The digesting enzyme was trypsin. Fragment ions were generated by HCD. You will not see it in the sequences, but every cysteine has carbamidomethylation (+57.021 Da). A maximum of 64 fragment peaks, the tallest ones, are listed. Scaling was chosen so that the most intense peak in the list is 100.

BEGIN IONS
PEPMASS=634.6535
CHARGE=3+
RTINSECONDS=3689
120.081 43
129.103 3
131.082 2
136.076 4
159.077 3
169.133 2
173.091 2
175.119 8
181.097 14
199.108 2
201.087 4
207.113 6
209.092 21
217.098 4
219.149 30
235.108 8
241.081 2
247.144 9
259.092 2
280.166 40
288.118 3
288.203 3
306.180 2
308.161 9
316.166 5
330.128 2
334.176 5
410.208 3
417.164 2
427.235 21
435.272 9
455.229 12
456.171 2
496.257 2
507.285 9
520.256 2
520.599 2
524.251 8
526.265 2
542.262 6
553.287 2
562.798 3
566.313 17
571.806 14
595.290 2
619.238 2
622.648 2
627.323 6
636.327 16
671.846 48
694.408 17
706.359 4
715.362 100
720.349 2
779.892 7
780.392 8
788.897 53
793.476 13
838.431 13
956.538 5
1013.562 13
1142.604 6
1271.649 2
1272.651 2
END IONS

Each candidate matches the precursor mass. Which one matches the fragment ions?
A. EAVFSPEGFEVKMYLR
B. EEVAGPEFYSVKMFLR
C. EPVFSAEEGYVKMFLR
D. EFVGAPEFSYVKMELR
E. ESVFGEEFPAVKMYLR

Choose C, EPVFSAEEGYVKMFLR. Match counts for b and y ions: 7 for A, 7 for B, 17 for C, 2 for D and 2 for E.

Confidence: very strong
Assigned peaks:
| m/z | ion |
|---|---|
| 120.081 | Imm-F |
| 131.082 | int SA-28 |
| 136.076 | Imm-Y |
| 159.077 | int SA |
| 173.091 | int AE-28 |
| 175.119 | y1 |
| 199.108 | a2 |
| 201.087 | int AE |
| 207.113 | int FS-28 |
| 209.092 | b2-18 |
| 217.098 | int FS-18 |
| 219.149 | int VF-28 |
| 235.108 | int FS |
| 241.081 | int EE-18 |
| 247.144 | int VF |
| 259.092 | int EE |
| 288.118 | int SAE |
| 288.203 | y2 |
| 308.161 | b3-18 |
| 316.166 | int VFS-18 |
| 330.128 | int AEE |
| 334.176 | int VFS |
| 417.164 | int SAEE |
| 435.272 | y3 |
| 455.229 | b4-18 |
| 507.285 | y8(2+) |
| 526.265 | y13(3+) |
| 542.262 | b5-18 |
| 562.798 | y9-18(2+) |
| 566.313 | y4 |
| 571.806 | y9(2+) |
| 627.323 | y10-18(2+) |
| 636.327 | y10(2+) |
| 671.846 | y11(2+) |
| 694.408 | y5 |
| 706.359 | y12-18(2+) |
| 715.362 | y12(2+) |
| 779.892 | y13-18(2+) |
| 780.392 | y13-18(2+)+i |
| 788.897 | y13(2+) |
| 793.476 | y6 |
| 838.431 | y14(2+) |
| 956.538 | y7 |
| 1013.562 | y8 |
| 1142.604 | y9 |
| 1271.649 | y10 |
| 1272.651 | y10+i |